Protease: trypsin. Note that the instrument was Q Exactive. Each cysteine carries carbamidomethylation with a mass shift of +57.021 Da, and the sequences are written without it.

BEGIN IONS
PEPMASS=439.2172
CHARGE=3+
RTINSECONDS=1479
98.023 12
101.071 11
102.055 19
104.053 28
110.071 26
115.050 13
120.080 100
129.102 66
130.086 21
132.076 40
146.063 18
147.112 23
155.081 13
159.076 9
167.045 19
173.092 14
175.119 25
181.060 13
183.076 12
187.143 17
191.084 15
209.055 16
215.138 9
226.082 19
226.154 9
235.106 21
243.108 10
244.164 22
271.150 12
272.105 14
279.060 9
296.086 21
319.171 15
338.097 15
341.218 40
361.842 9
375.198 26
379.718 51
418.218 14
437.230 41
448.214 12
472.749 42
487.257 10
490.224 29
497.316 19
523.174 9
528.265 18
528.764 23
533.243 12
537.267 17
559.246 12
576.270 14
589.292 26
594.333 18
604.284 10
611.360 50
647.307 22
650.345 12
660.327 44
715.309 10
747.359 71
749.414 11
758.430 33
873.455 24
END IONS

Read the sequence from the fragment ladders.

With m/z 439.2172 and charge 3+, the precursor has a neutral mass of 1314.630 Da.

y series, reading in from the C-terminus, initial value water plus a proton (19.018):
y1 147.112: +128.094 = K
y2 244.164: +97.052 = P
y3 341.218: +97.054 = P
y4 497.316: +156.098 = R
y5 611.360: +114.044 = N
y6 758.430: +147.070 = F
y7 873.455: +115.025 = D
Beyond the last y ion, up to the whole peptide (MH+): 442.18 = residues not identified by this step

What the steps support is <442.18>DFNRPPK; they leave the rest open.

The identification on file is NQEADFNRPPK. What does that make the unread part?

NQEA accounts for the 442.18 gap (calc. 442.181).
Peptide mass: 1314.632 Da (calculated).

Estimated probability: 99%
What each peak is: 101.071 [immonium Q], 102.055 [immonium E], 120.080 [immonium F], 129.102 [y(1)-H2O], 130.086 [y(1)-NH3], 147.112 [y(1)], 226.082 [b(2)-NH3], 226.154 [y(2)-H2O], 243.108 [b(2)], 244.164 [y(2)], 271.150 [internal NR], 341.218 [y(3)], 379.718 [y(6) 2+], 418.218 [internal FNR], 437.230 [y(7) 2+], 472.749 [y(8) 2+], 497.316 [y(4)], 528.265 [y(9)-H2O 2+], 528.764 [y(9)-H2O 2+ iso1], 533.243 [internal DFNR], 537.267 [y(9) 2+], 594.333 [y(5)-NH3], 611.360 [y(5)], 758.430 [y(6)], 873.455 [y(7)]
Probable second peptide in the scan: MSAVDAER, 2+, precursor 439.71. Ions: 175.119 [y(1)], 375.198 [y(3)], 490.224 [y(4)], 589.292 [y(5)], 660.327 [y(6)], 747.359 [y(7)]